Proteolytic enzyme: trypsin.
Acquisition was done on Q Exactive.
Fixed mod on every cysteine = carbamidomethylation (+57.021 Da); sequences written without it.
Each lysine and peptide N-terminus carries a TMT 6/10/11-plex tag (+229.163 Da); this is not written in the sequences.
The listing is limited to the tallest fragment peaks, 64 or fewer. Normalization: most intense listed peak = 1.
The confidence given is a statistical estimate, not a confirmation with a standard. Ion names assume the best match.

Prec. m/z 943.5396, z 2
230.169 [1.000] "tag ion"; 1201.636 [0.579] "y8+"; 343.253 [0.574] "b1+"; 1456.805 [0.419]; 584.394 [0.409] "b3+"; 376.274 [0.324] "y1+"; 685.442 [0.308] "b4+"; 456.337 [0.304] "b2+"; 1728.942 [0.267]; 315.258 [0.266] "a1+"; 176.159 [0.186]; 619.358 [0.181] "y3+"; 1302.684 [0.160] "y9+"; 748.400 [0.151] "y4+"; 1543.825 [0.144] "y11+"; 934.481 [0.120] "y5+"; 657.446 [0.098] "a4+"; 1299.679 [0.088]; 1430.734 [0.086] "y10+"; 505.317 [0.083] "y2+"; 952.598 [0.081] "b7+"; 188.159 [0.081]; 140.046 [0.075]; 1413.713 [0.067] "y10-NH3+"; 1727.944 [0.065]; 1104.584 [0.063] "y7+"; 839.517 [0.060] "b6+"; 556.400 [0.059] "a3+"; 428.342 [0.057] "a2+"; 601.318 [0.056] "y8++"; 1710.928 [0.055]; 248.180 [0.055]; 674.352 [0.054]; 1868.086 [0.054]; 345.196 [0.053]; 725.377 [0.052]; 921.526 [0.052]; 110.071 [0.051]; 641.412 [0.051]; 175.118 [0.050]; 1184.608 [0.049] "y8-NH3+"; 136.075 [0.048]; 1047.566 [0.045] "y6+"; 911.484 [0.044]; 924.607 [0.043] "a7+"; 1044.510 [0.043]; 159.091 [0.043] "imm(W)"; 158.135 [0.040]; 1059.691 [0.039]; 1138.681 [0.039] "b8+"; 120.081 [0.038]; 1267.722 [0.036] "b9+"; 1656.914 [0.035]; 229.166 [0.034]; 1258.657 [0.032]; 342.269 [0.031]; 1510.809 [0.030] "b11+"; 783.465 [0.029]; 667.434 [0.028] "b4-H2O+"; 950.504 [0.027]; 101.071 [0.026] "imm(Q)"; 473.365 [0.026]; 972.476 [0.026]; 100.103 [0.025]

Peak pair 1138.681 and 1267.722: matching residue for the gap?
A residue mass of 129.043, that of glutamate (E), matches the observed gap of 129.041.

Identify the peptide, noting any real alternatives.
IIQTPGLWENEK (confident, 99%)

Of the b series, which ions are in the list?
b1, b2, b3, b4, b6, b7, b8, b9 and b11.

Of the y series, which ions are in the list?
y1, y2, y3, y4, y5, y6, y7, y8, y9, y10 and y11.

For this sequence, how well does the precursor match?
The m/z should be 943.5430 in theory, so the error is -3.6 ppm.